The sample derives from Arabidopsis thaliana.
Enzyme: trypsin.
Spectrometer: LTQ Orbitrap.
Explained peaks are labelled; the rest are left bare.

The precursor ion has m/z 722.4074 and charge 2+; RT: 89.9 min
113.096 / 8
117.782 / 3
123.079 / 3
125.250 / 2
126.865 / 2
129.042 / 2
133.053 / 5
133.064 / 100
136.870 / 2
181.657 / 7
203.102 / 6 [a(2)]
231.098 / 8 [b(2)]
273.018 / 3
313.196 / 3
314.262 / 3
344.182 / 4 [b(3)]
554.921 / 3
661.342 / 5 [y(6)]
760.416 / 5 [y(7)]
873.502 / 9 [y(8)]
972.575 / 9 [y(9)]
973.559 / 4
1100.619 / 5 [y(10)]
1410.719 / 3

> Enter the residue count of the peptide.
A total of 13 residues.

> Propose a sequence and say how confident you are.
1) TELQVLVNEGTLK (99%)

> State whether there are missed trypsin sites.
Zero missed sites.

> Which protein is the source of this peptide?
Pumilio homolog 24 (APUM24, Q9LRZ3), residues 621 to 633 (other genes whose proteins hold it: 1).